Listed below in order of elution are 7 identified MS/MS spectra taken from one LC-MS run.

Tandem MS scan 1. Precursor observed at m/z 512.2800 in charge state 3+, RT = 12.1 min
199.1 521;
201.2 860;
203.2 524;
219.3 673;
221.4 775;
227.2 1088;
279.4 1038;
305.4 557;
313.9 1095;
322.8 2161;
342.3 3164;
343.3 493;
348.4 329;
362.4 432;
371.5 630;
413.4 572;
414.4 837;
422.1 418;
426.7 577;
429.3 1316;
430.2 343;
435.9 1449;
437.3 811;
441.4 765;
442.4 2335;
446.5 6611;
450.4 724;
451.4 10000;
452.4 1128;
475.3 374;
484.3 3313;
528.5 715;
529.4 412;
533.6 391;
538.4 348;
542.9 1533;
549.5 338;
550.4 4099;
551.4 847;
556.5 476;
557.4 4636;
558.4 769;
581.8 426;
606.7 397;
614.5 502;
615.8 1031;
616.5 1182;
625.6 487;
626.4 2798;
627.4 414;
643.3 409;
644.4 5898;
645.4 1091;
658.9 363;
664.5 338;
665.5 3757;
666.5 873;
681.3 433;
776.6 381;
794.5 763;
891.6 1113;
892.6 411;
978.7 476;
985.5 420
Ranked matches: {"(+304.21)-HDSPEDVK(+304.21)": "99%"}
Error: -4.3 ppm | Explained intensity: 72% | Protein match: Stress-induced-phosphoprotein 1 (Stip1, O35814) | Order not fixed by the main ion series: none
Fragment annotation:
| m/z | ion |
|---|---|
| 451.4 | y(1) |
| 446.5 | y(5)++ |
| 644.4 | b(3) |
| 557.4 | b(2) |
| 550.4 | y(2) |
| 665.5 | y(3) |
| 484.3 | b(6)-H2O++ |
| 626.4 | b(3)-H2O |
| 442.4 | b(1) |
| 322.8 | b(3)++ |
| 542.9 | b(7)++ |
| 435.9 | b(5)++ |
| 452.4 | y(1) isotope |
| 891.6 | y(5) |
| 645.4 | b(3) isotope |
| 279.4 | b(2)++ |
| 666.5 | y(3) isotope |
| 551.4 | y(2) isotope |
| 414.4 | a(1) |
| 437.3 | y(5)-H2O++ |
| 558.4 | b(2) isotope |
| 794.5 | y(4) |
| 371.5 | b(4)++ |
| 978.7 | y(6) |
| 985.5 | b(6) |
| 627.4 | b(3)-H2O isotope |
| 892.6 | y(5) isotope |
| 776.6 | y(4)-H2O |

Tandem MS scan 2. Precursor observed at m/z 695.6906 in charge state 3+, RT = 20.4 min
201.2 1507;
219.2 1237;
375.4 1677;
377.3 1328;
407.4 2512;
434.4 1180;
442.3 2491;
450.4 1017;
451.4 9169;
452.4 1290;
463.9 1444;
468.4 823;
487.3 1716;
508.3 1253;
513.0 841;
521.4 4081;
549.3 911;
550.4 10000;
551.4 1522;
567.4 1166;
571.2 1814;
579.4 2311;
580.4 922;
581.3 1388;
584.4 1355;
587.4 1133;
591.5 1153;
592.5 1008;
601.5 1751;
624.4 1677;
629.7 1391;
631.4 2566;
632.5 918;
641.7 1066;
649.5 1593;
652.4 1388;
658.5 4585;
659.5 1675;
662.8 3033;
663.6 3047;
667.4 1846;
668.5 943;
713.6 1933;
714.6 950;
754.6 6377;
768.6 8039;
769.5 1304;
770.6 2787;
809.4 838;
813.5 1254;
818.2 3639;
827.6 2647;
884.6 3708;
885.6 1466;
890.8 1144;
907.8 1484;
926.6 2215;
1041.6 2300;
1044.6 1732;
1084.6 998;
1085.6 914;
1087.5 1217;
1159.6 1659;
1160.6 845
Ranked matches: {"(+304.21)-HEQNIDC(+57.02)GGGYVK(+304.21)": "99%"}
Error: -3.4 ppm | Explained intensity: 56% | Protein match: Calreticulin (Calr, P18418) | Order not fixed by the main ion series: E2-N4
Fragment annotation:
| m/z | ion |
|---|---|
| 550.4 | y(2) |
| 451.4 | y(1) |
| 768.6 | b(11)++ |
| 658.5 | b(9)++ |
| 521.4 | b(6)++ |
| 884.6 | y(6) |
| 818.2 | b(12)++ |
| 770.6 | y(4) |
| 827.6 | y(5) |
| 407.4 | b(4)++ |
| 442.3 | b(1) |
| 1041.6 | b(6) |
| 926.6 | b(5) |
| 713.6 | y(3) |
| 601.5 | b(7)++ |
| 1044.6 | y(7) |
| 1159.6 | y(8) |
| 649.5 | b(9)-H2O++ |
| 551.4 | y(2) isotope |
| 885.6 | y(6) isotope |
| 463.9 | b(5)++ |
| 452.4 | y(1) isotope |
| 813.5 | b(4) |
| 714.6 | y(3) isotope |
| 1160.6 | y(8) isotope |

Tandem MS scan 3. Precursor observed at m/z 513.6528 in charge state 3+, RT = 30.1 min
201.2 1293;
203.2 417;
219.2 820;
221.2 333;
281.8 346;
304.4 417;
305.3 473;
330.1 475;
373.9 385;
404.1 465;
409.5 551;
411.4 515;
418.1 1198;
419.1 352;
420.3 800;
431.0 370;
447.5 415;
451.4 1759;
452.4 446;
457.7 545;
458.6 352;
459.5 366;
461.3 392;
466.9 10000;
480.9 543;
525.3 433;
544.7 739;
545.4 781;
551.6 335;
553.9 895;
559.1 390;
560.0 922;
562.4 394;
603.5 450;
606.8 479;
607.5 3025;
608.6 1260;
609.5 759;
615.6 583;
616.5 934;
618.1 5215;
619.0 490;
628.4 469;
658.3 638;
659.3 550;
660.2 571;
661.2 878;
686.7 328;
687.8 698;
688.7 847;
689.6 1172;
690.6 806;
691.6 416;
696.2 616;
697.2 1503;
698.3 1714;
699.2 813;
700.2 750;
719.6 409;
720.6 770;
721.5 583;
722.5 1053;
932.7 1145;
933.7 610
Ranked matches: {"(+304.21)-TRLAADVGK(+304.21)": "98%"}
Error: -2.3 ppm | Explained intensity: 35% | Order not fixed by the main ion series: T1-R2, L3-A4, V7-G8
Fragment annotation:
| m/z | ion |
|---|---|
| 466.9 | b(6)++ |
| 607.5 | y(3) |
| 451.4 | y(1) |
| 608.6 | y(3) isotope |
| 932.7 | b(6) |
| 722.5 | y(4) |
| 933.7 | b(6) isotope |
| 409.5 | b(5)++ |
| 452.4 | y(1) isotope |
| 562.4 | b(2) |
| 373.9 | b(4)++ |

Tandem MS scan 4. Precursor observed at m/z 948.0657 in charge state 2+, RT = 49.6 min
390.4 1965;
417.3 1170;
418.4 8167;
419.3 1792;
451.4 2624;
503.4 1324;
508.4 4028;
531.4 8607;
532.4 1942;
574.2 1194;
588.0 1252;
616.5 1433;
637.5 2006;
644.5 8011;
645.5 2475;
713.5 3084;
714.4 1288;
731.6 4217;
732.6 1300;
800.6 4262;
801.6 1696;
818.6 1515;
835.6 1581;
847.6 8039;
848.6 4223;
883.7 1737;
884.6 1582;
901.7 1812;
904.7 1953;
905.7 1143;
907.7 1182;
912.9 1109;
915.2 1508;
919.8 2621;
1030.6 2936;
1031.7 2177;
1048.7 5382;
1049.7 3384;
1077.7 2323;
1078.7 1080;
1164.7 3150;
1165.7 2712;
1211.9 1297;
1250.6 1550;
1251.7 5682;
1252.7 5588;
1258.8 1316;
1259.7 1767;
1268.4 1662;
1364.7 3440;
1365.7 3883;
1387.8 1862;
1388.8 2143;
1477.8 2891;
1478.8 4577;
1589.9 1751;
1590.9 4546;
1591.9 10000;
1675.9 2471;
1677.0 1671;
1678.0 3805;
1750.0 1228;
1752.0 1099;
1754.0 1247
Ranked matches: {"(+304.21)-LLLSSETPIEGK(+304.21)": "98%"}
Error: -3.6 ppm | Explained intensity: 65% | Protein match: Adipocyte plasma membrane-associated protein (Apmap, Q7TP48) | Order not fixed by the main ion series: E6-T7, P8-I9
Fragment annotation:
| m/z | ion |
|---|---|
| 531.4 | b(2) |
| 418.4 | b(1) |
| 847.6 | y(5) |
| 644.5 | b(3) |
| 1251.7 | y(9) |
| 1252.7 | y(9) isotope |
| 1048.7 | b(7) |
| 800.6 | b(5)-H2O |
| 848.6 | y(5) isotope |
| 731.6 | b(4) |
| 508.4 | y(2) |
| 1364.7 | y(10) |
| 1049.7 | b(7) isotope |
| 1164.7 | y(8) |
| 713.5 | b(4)-H2O |
| 1030.6 | b(7)-H2O |
| 1477.8 | y(11) |
| 1165.7 | y(8) isotope |
| 451.4 | y(1) |
| 645.5 | b(3) isotope |
| 1077.7 | y(7) |
| 1031.7 | b(7)-H2O isotope |
| 637.5 | y(3) |
| 390.4 | a(1) |
| 532.4 | b(2) isotope |
| 1387.8 | b(10) |
| 419.3 | b(1) isotope |
| 801.6 | b(5)-H2O isotope |
| 818.6 | b(5) |
| 616.5 | a(3) |
| 503.4 | a(2) |
| 1258.8 | b(9) |
| 732.6 | b(4) isotope |
| 714.4 | b(4)-H2O isotope |
| 1078.7 | y(7) isotope |

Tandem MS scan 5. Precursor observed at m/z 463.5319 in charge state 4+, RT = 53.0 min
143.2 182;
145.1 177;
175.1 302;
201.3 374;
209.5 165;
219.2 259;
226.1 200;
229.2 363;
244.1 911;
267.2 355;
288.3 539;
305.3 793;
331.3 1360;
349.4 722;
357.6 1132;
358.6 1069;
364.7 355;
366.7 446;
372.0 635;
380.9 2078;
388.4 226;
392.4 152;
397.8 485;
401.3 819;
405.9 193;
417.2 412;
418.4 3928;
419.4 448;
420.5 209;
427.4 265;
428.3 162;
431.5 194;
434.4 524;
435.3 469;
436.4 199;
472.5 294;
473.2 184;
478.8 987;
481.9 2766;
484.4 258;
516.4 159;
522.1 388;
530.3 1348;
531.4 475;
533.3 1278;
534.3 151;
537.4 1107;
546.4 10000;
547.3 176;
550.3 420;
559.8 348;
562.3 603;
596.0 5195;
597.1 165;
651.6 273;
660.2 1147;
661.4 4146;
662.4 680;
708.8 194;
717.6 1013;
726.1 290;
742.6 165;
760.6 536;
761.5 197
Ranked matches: {"(+304.21)-LDQVEK(+304.21)ELLR": "99%"}
Error: -5.5 ppm | Explained intensity: 72% | Order not fixed by the main ion series: none
Fragment annotation:
| m/z | ion |
|---|---|
| 546.4 | y(6)++ |
| 596.0 | y(7)++ |
| 661.4 | b(3) or b(6)++ |
| 418.4 | b(1) |
| 481.9 | y(5)++ |
| 380.9 | b(4)++ |
| 331.3 | b(3)++ |
| 530.3 | y(4) |
| 533.3 | b(2) |
| 660.2 | y(8)++ |
| 537.4 | y(6)-H2O++ |
| 717.6 | y(9)++ |
| 478.8 | y(9)+++ |
| 401.3 | y(3) |
| 288.3 | y(2) |
| 760.6 | b(4) |
| 531.4 | y(4) isotope |
| 419.4 | b(1) isotope |
| 175.1 | y(1) |
| 726.1 | b(7)++ |
| 761.5 | b(4) isotope |
| 534.3 | b(2) isotope |

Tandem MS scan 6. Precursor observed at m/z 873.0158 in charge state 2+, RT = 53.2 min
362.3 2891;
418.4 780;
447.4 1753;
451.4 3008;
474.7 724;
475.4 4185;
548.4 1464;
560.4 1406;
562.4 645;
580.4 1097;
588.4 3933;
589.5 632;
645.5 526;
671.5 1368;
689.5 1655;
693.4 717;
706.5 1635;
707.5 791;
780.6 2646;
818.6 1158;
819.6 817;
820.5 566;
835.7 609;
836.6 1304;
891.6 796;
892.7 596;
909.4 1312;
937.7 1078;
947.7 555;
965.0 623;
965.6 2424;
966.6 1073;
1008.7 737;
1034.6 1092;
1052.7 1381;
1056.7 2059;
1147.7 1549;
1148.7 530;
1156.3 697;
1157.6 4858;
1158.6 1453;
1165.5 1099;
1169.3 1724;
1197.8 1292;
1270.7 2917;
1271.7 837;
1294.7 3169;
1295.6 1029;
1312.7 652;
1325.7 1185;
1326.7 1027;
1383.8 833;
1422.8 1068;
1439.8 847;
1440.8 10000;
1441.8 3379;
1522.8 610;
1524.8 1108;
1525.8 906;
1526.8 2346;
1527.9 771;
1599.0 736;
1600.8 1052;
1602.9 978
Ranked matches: {"(+304.21)-GLITFESLEK(+304.21)": "99%"}
Error: -3.5 ppm | Explained intensity: 58% | Protein match: Plasminogen receptor (KT) (Plgrkt, D4ACN8) | Order not fixed by the main ion series: none
Fragment annotation:
| m/z | ion |
|---|---|
| 1157.6 | y(7) |
| 475.4 | b(2) |
| 588.4 | b(3) |
| 1294.7 | b(9) |
| 451.4 | y(1) |
| 1270.7 | y(8) |
| 362.3 | b(1) |
| 780.6 | y(4) |
| 965.6 | b(6) |
| 1056.7 | y(6) |
| 447.4 | a(2) |
| 689.5 | b(4) |
| 1147.7 | b(8)-H2O |
| 1158.6 | y(7) isotope |
| 560.4 | a(3) |
| 1052.7 | b(7) |
| 671.5 | b(4)-H2O |
| 909.4 | y(5) |
| 836.6 | b(5) |
| 818.6 | b(5)-H2O |
| 580.4 | y(2) |
| 1034.6 | b(7)-H2O |
| 937.7 | a(6) |
| 966.6 | b(6) isotope |
| 1295.6 | b(9) isotope |
| 1271.7 | y(8) isotope |
| 1383.8 | y(9) |
| 891.6 | y(5)-H2O |
| 693.4 | y(3) |
| 562.4 | y(2)-H2O |
| 589.5 | b(3) isotope |
| 947.7 | b(6)-H2O |
| 1148.7 | b(8)-H2O isotope |

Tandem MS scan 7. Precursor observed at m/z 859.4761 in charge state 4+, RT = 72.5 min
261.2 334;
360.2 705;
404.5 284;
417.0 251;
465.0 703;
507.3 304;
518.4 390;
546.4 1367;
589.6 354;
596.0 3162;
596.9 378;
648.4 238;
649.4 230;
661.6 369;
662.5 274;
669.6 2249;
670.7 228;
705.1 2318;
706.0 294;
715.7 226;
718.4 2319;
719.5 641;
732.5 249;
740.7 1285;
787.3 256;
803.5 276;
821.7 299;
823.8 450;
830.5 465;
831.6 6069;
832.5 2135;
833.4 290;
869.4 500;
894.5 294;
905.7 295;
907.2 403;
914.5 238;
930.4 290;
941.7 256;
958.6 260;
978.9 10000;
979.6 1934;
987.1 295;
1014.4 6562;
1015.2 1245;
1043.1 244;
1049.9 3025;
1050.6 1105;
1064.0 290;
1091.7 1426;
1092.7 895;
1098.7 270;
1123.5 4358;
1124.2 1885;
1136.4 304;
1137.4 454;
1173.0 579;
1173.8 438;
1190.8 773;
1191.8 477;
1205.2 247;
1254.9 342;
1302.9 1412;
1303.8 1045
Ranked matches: {"(+304.21)-AAAAELPYVFAAPESFEELK(+304.21)FLLSGR": "90%"}
Error: +0.2 ppm | Explained intensity: 71% | Order not fixed by the main ion series: A1-A3, A4-E5, P7-Y8, P13-R26
Fragment annotation:
| m/z | ion |
|---|---|
| 978.9 | y(14)++ |
| 1014.4 | y(15)++ |
| 831.6 | b(6) |
| 1123.5 | y(17)++ |
| 596.0 | b(9)++ |
| 1049.9 | y(16)++ |
| 718.4 | b(5) |
| 705.1 | b(11)++ |
| 669.6 | b(10)++ |
| 832.5 | b(6) isotope |
| 1091.7 | b(8) |
| 1302.9 | y(20)++ |
| 546.4 | b(8)++ |
| 740.7 | b(12)++ |
| 1092.7 | b(8) isotope |
| 1190.8 | b(9) |
| 719.5 | b(5) isotope |
| 1191.8 | b(9) isotope |
| 518.4 | b(3) |
| 803.5 | a(6) |

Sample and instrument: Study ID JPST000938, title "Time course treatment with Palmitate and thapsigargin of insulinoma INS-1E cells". The biological material was derived from Rattus rattus. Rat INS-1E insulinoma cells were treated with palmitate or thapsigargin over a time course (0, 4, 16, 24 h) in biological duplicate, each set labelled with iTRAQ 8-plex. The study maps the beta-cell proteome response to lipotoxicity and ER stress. Sample details: material: INS-1E insulinoma cells; strain: INS-1E. Digested with trypsin. Spectra from LTQ Orbitrap Velos, fragmentation method CID. The fragment scans are low resolution (about ±0.5 m/z).